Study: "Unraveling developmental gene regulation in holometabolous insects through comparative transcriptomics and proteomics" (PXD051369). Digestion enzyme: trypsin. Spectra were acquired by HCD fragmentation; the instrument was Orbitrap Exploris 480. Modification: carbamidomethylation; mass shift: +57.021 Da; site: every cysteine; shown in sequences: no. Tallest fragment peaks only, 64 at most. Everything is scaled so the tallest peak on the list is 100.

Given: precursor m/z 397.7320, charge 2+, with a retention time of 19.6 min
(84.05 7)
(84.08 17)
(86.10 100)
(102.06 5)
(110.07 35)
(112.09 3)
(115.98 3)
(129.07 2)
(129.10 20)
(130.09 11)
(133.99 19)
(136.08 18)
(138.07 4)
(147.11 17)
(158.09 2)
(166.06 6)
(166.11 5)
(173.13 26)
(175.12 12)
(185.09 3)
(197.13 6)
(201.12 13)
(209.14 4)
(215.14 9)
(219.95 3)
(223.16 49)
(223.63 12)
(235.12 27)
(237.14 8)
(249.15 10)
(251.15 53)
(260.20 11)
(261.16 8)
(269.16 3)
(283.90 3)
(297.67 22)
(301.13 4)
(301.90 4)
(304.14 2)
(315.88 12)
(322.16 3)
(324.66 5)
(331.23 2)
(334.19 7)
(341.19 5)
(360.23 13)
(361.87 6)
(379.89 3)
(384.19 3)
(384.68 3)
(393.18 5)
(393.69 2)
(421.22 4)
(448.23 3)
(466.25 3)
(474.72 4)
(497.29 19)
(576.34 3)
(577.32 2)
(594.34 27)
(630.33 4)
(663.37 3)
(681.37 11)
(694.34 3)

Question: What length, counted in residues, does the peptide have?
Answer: 7 residues long.

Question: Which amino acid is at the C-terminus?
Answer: Lysine, i.e. K.

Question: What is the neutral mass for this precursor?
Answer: (m/z − 1.00728) × 2 = 793.449 Da.

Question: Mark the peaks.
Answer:
147.11 → y1 +K
261.16 → y2 +N
360.23 → y3 +V
497.29 → y4 +H
249.15 → y4(2+)
594.34 → y5 +P
297.67 → y5(2+)
681.37 → y6 +S
341.19 → y6(2+)
201.12 → b2 +IS
129.10 → y1-H2O
130.09 → y1-NH3
663.37 → y6-H2O
173.13 → a2
185.09 → int(SP)
209.14 → int(HV-CO)
235.12 → int(PH)
237.14 → int(HV)
304.14 → int(SPH-H2O)
322.16 → int(SPH)
334.19 → int(PHV)
421.22 → int(SPHV)
448.23 → int(PHVN)
84.08 → immonium K-NH3
86.10 → immonium L/I
110.07 → immonium H

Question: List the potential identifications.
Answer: ISPHVNK (prob. 0.99)

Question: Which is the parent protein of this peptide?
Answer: Lipid storage droplets surface-binding protein 2 (100270785, A0A8R2G7F3), residues 114 to 120; number of other genes with the same peptide: 1.

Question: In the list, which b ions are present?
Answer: b2.

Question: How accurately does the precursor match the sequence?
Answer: The deviation from the calculated m/z of 397.7296 is +6.0 ppm.